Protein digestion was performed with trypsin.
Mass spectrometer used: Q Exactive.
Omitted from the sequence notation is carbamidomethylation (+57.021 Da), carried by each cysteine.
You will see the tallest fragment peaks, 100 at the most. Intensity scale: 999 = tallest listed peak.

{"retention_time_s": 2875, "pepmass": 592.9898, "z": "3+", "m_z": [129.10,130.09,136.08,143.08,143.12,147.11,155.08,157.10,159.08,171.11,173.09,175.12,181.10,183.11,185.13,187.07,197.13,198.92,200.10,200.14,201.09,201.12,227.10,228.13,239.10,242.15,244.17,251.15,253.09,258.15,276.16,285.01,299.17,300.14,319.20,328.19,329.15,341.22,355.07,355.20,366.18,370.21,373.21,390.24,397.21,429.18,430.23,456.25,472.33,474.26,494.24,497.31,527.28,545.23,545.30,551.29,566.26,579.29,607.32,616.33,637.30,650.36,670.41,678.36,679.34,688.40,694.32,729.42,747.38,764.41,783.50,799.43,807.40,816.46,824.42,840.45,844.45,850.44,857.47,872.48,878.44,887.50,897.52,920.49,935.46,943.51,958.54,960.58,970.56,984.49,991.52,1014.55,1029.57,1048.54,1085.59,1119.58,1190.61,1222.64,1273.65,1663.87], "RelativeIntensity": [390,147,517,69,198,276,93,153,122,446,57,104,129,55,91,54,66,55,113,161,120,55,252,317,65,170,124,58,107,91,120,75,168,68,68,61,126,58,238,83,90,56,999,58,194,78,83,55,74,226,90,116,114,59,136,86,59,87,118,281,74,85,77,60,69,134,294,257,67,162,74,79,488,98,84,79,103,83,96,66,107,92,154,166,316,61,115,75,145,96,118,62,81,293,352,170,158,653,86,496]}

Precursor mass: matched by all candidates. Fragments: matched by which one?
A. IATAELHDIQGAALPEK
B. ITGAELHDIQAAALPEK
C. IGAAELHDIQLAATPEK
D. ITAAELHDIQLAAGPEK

Best fit: C

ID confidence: confident, 99%
Interpreted peaks: y1 = 147.11, y2 = 276.16, y3 = 373.21, y4 = 474.26, y5 = 545.30, y6 = 616.33, y7 = 729.42, y8 = 857.47, y9 = 970.56, y10 = 1085.59, y11 = 1222.64, y16 = 1663.87, b2 = 171.11, b3 = 242.15, b8 = 807.40, b9 = 920.49, b10 = 1048.54, y1-H2O = 129.10, y1-NH3 = 130.09, y2-H2O = 258.15, y3-H2O = 355.20, y4-H2O = 456.25, y5-H2O = 527.28, y8-NH3 = 840.45, a2 = 143.12, int. AA = 143.08, int. AT-H2O = 155.08, int. AT = 173.09, int. LA = 185.13, int. GAA = 200.10, int. AE = 201.09, int. PE = 227.10, int. LH = 251.15, int. HD = 253.09, int. GAAE = 329.15, int. LHD = 366.18, int. HDIQ = 494.24